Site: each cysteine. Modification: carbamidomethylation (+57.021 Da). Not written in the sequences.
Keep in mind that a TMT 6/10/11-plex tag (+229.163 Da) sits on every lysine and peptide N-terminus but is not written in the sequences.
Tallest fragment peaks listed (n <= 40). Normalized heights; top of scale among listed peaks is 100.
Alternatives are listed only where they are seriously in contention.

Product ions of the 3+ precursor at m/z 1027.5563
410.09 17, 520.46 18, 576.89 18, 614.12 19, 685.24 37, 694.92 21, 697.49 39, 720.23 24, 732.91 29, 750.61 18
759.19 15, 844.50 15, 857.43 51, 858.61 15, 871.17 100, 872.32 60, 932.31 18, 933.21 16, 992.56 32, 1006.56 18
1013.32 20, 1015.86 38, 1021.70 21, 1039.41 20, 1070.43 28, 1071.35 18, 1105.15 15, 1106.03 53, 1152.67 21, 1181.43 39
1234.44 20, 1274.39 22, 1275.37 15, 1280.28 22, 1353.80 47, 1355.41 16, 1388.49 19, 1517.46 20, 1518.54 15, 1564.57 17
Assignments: 720.23: y4; 857.43: y5; 1013.32: y7; 1070.43: y8; 1274.39: y10; 1388.49: y11; 694.92: y11^2; 1517.46: y12; 759.19: y12^2; 844.50: y14^2; 1106.03: y19^2; 1234.44: y21^2; 1355.41: y23^2; 614.12: b4; 685.24: b5; 871.17: b6; 1039.41: b8; 697.49: b11^2; 732.91: b12^2; 932.31: b16^2; 1181.43: b21^2; 858.61: y5 isotope; 872.32: b6 isotope; 1071.35: y8 isotope; 1275.37: y10 isotope; 1518.54: y12 isotope
Potential peptides:
- AALEAWPALQIAVENGFGGVHSQEK (almost certain)
Modifications: only the fixed ones; Molecular formula: C134[13C]8H220N34[15N]2O40; Theoretical neutral mass: 3079.6497 Da; Precursor error: -0.8 ppm; Explained intensity: 70%; Backbone bonds with an ion: 15 of 24; Taxon: Mus musculus

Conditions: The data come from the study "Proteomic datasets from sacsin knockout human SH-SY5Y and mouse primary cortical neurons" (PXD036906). The biological source of the sample is Mus musculus. Lysates acetone precipitated, reduced, alkylated, trypsin digested, TMT labelled and mixed, high pH reversed-phase fractionated into 24 concatenated fractions; nanoLC C18 on Orbitrap Fusion Lumos in SPS-MS3 mode. The protein sample was treated with trypsin for digestion. Frag. method: CID. The fragment scans are low resolution (about ±0.5 m/z).